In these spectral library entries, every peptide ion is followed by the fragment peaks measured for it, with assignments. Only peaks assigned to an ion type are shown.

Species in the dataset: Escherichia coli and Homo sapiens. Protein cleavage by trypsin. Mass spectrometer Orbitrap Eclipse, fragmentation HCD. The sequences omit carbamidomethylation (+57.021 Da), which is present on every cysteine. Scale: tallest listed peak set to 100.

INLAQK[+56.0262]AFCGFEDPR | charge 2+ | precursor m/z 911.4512
120.0806 1 imm. F
157.1334 1 internal LA-CO
175.1188 7 y1
185.1283 1 internal LA
200.1029 1 internal AQ
200.1392 3 a2
211.1075 2 b2-NH3
228.1341 27 b2
254.1618 1 y2-H2O
255.1452 3 y2-NH3
256.1657 1 internal K[+56.0262]A
272.1716 100 y2
299.1714 4 internal NLA
313.1870 5 internal QK[+56.0262]
341.2184 12 b3
384.2244 5 internal AQK[+56.0262]
387.1989 1 y3
395.2293 1 b4-NH3
412.2555 5 b4
427.2305 3 internal NLAQ
455.2616 1 internal AQK[+56.0262]A
497.3092 2 internal LAQK[+56.0262]
516.2415 1 y4
523.2875 1 b5-NH3
540.3141 3 b5
696.8220 1 y11-H2O++
707.4103 1 b6-NH3
720.3315 6 y6
724.4358 3 b6
778.4472 1 b7-NH3
795.4717 2 b7
880.3609 9 y7
902.9453 1 prec-NH3++
1027.4292 16 y8
1098.4659 22 y9
1282.5867 14 y10
1393.6227 3 y11-NH3
1410.6451 9 y11
1481.6819 8 y12
1594.7596 1 y13
1595.7578 2 y13 M+1
Assignment confidence: probable

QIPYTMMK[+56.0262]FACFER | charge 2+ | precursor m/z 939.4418
136.0756 7 imm. Y
175.1188 21 y1
214.1550 87 a2
224.1393 16 b2-H2O
233.1284 43 internal PY-CO
242.1498 20 b2
261.1235 27 internal PY
344.1607 21 internal PYT-H2O
362.1712 33 internal PYT
447.2082 7 internal MMK[+56.0262]
451.2307 9 y3
493.2115 8 internal PYTM
548.2574 9 internal TMMK[+56.0262]
611.2611 18 y4
682.2983 28 y5
809.8655 12 y12-H2O++
810.3662 13 y12-H2O++ M+1
818.8707 19 y12++
819.3725 27 y12++ M+1
829.3665 47 y6
1013.4866 39 y7
1144.5281 44 y8
1275.5691 40 y9
1376.6156 51 y10
1377.6215 56 y10 M+1
1539.6796 14 y11
1540.6832 15 y11 M+1
1636.7302 89 y12
1637.7344 100 y12 M+1
Assignment confidence: probable

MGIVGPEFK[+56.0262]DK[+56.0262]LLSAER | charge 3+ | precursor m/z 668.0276
120.0804 26 imm. F
127.0862 8 internal GP-CO
143.1174 9 internal GI-CO
155.0811 8 internal GP
171.1123 8 internal GI
175.1185 36 y1
189.0688 31 b2
199.1072 7 internal PE-CO
201.1228 7 internal LS
227.1021 16 internal PE
274.1580 9 a3
284.1235 12 internal GPE
300.1553 13 internal K[+56.0262]D
302.1530 62 b3
304.1609 11 y2
373.2265 13 a4
375.1984 23 y3
401.2205 9 b4
462.2305 96 y4
484.2765 7 internal K[+56.0262]DK[+56.0262]
575.3146 100 y5
673.3187 7 internal PEFK[+56.0262]D
688.3987 58 y6
763.9136 7 y12-H2O++
772.9178 25 y12++
801.4299 11 y13++
801.9318 16 y13++ M+1
872.5198 29 y7
987.5456 66 y8
1171.6694 21 y9
1314.6775 7 b11
1318.7340 18 y10
Assignment confidence: probable

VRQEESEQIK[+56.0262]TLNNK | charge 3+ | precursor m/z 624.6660
129.1021 33 y1-H2O
147.1126 17 y1
244.1290 15 y2-NH3
261.1557 37 y2
358.1722 12 y3-NH3
375.1986 41 y3
387.2296 16 y6++
420.6962 14 b7-H2O++
429.7027 14 b7++
488.2829 34 y4
498.7958 13 y8-H2O++
513.2781 18 b4
589.3304 90 y5
642.3208 52 b5
711.3416 21 b6-H2O
729.3525 39 b6
773.4507 100 y6
830.3994 18 a7
858.3950 77 b7
886.5346 41 y7
958.4574 13 a8
986.4522 92 b8
1071.5410 18 a9
1099.5370 37 b9
Assignment confidence: probable